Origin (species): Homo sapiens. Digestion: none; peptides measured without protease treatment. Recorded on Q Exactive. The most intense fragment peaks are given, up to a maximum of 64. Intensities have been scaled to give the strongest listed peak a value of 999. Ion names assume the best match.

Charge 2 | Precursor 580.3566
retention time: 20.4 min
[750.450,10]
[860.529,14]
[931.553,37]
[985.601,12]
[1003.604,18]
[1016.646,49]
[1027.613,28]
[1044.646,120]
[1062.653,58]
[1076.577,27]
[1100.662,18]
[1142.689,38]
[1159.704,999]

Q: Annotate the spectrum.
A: 750.450 -> y7, 860.529 -> b7, 931.553 -> b8, 1003.604 -> y9, 1016.646 -> a9, 1027.613 -> b9-NH3, 1044.646 -> b9, 1159.704 -> precursor

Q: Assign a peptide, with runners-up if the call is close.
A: RPRPPQKALP
Assignment confidence: 99%

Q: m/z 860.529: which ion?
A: The signal at m/z 860.529 corresponds to b7, namely the first 7 residues (RPRPPQK), charge 1+.